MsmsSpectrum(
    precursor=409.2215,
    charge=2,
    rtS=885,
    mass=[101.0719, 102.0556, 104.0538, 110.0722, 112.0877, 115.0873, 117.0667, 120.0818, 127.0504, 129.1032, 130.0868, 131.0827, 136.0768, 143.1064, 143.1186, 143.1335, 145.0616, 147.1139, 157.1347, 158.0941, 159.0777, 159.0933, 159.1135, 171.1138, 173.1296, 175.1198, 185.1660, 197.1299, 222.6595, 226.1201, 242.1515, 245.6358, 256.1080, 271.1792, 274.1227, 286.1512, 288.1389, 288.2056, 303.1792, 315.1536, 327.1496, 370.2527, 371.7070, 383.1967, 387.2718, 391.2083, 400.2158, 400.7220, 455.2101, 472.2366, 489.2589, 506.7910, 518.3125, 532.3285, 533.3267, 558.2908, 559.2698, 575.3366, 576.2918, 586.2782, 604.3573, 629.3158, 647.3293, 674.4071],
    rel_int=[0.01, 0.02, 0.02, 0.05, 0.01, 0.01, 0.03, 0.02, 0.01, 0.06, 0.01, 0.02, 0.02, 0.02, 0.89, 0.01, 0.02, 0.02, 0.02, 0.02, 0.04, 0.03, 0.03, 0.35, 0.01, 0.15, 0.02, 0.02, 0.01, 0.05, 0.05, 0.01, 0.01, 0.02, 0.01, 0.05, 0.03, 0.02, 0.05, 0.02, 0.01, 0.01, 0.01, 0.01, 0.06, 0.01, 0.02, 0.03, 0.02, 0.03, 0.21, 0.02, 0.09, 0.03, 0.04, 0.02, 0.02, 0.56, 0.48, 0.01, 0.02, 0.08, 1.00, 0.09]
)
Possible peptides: {"GLASWQR": "99%"}
Modifications: none
Intensity explained: 69%
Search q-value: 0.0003
Protein match: Probable butyrate:acetyl-CoA coenzyme A-transferase (DEACI_2849, A0A8S0WH28)
Species: Acididesulfobacillus acetoxydans
Precursor neutral mass: 816.428 Da
Stretches of unproven order: G1-L2
Peak assignments: imm Q 101.0719; imm R-NH3 112.0877; int(AS-CO) 131.0827; a2 143.1186; y1-NH3 158.0941; int(AS) 159.0777; imm W 159.0933; b2 171.1138; y1 175.1198; b3 242.1515; int(SW-H2O) 256.1080; int(SW) 274.1227; y2-NH3 286.1512; y2 303.1792; y6-H2O(2+) 371.7070; prec-H2O(2+) 400.2158; y3-NH3 472.2366; y3 489.2589; y4-NH3 559.2698; y4 576.2918; y5-H2O 629.3158; y5 647.3293

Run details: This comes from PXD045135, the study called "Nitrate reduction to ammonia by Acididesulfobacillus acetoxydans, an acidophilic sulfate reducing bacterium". organism=Acididesulfobacillus acetoxydans. Conditions of this sample: strain: DSM 29876; material: cells; medium: anoxic basal medium with glycerol and yeast extract; time: mid-exponential phase; treatment: nitrate as electron acceptor (20 mM nitrate). For digestion, trypsin was used. Spectra were recorded on Orbitrap Exploris 480 using HCD fragmentation.